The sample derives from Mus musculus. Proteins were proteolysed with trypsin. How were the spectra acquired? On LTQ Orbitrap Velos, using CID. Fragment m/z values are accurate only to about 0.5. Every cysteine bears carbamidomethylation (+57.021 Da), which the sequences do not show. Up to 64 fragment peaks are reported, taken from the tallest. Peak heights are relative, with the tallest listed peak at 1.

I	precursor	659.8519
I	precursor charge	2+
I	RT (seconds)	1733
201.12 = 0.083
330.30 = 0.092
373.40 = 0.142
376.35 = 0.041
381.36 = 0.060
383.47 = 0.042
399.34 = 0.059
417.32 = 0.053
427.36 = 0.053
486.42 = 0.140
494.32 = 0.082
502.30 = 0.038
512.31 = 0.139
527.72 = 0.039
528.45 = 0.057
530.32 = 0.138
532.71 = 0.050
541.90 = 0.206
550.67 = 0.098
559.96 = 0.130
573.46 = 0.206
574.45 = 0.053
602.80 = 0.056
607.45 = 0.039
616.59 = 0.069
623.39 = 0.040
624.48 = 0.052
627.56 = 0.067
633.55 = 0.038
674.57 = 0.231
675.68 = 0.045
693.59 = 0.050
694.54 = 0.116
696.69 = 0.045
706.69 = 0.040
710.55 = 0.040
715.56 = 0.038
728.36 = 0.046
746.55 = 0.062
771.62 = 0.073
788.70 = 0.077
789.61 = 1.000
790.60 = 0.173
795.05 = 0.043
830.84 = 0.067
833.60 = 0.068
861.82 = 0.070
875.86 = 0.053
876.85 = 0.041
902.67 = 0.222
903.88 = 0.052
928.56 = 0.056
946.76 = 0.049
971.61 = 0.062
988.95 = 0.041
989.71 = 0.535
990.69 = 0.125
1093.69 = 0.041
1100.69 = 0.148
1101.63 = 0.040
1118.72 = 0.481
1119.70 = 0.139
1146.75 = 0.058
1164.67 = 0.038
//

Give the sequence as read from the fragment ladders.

The precursor ion (m/z 659.8519, charge 2+) has a neutral mass of 1317.689 Da.

Take water plus a proton (19.018) as the start and read the y series from the C-terminus:
y(n) 373.40: +354.38 = a gap, left open
y(n) 486.42: +113.02 = L/I
y(n) 573.46: +87.04 = S
y(n) 674.57: +101.11 = T
y(n) 789.61: +115.04 = D
y(n) 902.67: +113.06 = L/I
y(n) 989.71: +87.04 = S
y(n) 1118.72: +129.01 = E
How far from the last y ion to MH+? 199.98 = a gap that may be A + E, or L/I + S, or T + V (this step gives no order)

b ladder, starting at 1.007 for a proton, read from the N-terminus:
b2 201.12: +200.11 = a gap that may be A + E, or L/I + S, or T + V (this step gives no order)
b3 330.30: +129.18 = E
b4 417.32: +87.02 = S
b5 530.32: +113.00 = L/I
b7 746.55: +216.23 = a gap that may be D + T, or E + S (this step gives no order)
b8 833.60: +87.05 = S
b10 1093.69: +260.09 = a gap that may be E + M, or F + L/I, or L/I + M(+15.99), or P + Y (this step gives no order)
b11 1164.67: +70.98 = A
Mass difference, last b ion to MH+ minus H2O: 136.02 = a gap, left open

From b 1093.69, y 373.40 and the neutral mass: 147.39 = F

That gives (200.11 Da)ESLDTSLFA(136.02 Da); these steps do not settle the rest. Mass does not tell L from I, so L stands for either.

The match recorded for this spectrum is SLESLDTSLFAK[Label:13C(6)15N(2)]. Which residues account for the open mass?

Gap 200.11 -> SL (200.116)
Gap 136.02 -> K[Label:13C(6)15N(2)] (136.109)
Total: 1317.691 Da calculated, 1317.689 Da from the precursor.

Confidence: 99%
Fragment ions: 201.12 -> b2, 330.30 -> b3, 373.40 -> y3, 399.34 -> b4-H2O, 417.32 -> b4, 486.42 -> y4, 512.31 -> b5-H2O, 530.32 -> b5, 559.96 -> y10^2+, 573.46 -> y5, 574.45 -> y5 M+1, 616.59 -> y11^2+, 627.56 -> b6-H2O, 674.57 -> y6, 675.68 -> y6 M+1, 746.55 -> b7, 771.62 -> y7-H2O, 789.61 -> y7, 790.60 -> y7 M+1, 833.60 -> b8, 902.67 -> y8, 928.56 -> b9-H2O, 971.61 -> y9-H2O, 989.71 -> y9, 990.69 -> y9 M+1, 1093.69 -> b10, 1100.69 -> y10-H2O, 1118.72 -> y10, 1119.70 -> y10 M+1, 1146.75 -> b11-H2O, 1164.67 -> b11